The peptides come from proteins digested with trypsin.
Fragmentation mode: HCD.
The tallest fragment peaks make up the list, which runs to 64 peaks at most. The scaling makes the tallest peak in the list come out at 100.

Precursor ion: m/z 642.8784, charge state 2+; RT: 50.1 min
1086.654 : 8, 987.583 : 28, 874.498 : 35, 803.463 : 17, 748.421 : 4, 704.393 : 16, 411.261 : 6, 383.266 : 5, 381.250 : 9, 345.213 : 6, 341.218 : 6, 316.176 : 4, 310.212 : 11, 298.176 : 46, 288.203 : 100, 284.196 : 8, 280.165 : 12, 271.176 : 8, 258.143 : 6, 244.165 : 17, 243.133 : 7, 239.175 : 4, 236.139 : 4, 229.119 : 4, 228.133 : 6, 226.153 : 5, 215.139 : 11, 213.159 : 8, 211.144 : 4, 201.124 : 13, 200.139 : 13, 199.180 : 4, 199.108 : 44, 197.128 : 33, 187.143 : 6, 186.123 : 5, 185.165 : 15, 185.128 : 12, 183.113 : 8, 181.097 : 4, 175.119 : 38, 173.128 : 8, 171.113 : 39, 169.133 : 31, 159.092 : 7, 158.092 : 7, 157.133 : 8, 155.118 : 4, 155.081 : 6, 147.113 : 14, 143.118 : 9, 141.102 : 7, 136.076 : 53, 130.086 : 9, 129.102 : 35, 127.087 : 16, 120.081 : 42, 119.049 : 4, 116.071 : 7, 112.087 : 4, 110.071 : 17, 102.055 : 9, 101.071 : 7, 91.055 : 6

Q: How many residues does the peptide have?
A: The peptide is 12 residues long.

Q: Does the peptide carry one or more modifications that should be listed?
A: No, none to report.

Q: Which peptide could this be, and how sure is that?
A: TPVIAVSLTDIR (99%)

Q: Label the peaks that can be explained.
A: {"175.12": "y1", "288.20": "y2", "704.39": "y6", "803.46": "y7", "874.50": "y8", "987.58": "y9", "1086.65": "y10", "199.11": "b2", "298.18": "b3", "411.26": "b4", "158.09": "y1-NH3", "271.18": "y2-NH3", "181.10": "b2-H2O", "280.17": "b3-H2O", "171.11": "a2", "383.27": "a4", "157.13": "internal IA-CO", "169.13": "internal PV-CO", "173.13": "internal SL-CO", "183.11": "internal SL-H2O", "185.13": "internal IA", "185.17": "internal VI-CO", "187.14": "internal LT-CO", "197.13": "internal PV", "201.12": "internal SL", "213.16": "internal VI", "215.14": "internal LT", "229.12": "internal DI", "258.14": "internal AVS", "284.20": "internal VIA", "310.21": "internal PVI", "381.25": "internal PVIA", "112.09": "imm(R-NH3)"}

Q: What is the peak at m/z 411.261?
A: That's b4 at m/z 411.261, in other words the first 4 residues (TPVI), charge 1+.

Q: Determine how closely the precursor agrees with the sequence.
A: Against the calculated m/z of 642.8797, the error is -2.1 ppm.

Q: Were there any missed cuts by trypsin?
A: No, none.

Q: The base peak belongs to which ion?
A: The annotation at m/z 288.203 is y2, which stands for the last 2 residues (IR), charge 1+.